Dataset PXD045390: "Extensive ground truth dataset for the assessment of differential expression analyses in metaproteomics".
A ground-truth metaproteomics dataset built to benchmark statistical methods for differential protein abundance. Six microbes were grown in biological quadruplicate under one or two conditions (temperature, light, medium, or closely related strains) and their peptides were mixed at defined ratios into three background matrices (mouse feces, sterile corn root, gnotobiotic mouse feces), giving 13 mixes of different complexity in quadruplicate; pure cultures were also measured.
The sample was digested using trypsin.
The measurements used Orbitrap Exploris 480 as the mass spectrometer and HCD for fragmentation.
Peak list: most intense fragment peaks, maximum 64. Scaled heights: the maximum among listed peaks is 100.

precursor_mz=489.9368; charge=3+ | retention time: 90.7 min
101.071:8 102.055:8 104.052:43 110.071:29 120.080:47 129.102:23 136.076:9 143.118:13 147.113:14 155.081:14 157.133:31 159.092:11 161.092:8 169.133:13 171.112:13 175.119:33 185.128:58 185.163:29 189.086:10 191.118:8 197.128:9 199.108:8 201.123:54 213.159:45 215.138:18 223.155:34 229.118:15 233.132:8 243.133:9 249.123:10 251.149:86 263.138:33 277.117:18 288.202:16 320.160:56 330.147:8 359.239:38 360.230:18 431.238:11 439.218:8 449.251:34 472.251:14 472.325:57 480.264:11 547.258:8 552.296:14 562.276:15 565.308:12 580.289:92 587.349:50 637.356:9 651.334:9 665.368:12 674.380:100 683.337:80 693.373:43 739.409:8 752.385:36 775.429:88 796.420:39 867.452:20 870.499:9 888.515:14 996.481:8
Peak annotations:
y(1) +R: 175.119
y(2) +L: 288.202
y(3) +A: 359.239
y(4) +L: 472.325
y(5) +D: 587.349
y(6) +S: 674.380
y(7) +T: 775.429
y(8) +L: 888.515
b(2) +HL: 251.149
b(4) +PT: 449.251
b(5) +M: 580.289
b(6) +L: 693.373
b(9) +TSD: 996.481
y(8)-18: 870.499
b(4)-18: 431.238
b(5)-18: 562.276
a(2): 223.155
a(5): 552.296
int LA-28: 157.133
int TS-28: 161.092
int PT-28: 171.112
int LA: 185.128
int TS: 189.086
int LT-18: 197.128
int PT: 199.108
int DL-28: 201.123
int LT: 215.138
int DL: 229.118
int PTM: 330.147
Imm-M: 104.052
Imm-H: 110.071
Candidate: HLPTMLTSDLALR
P(correct): 99%
Calculated mass: 1466.7915 Da
Matched intensity: 61%
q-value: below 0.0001
Measured neutral mass: 1466.789 Da
Residues the ladder does not order: H1-L2, P3-T4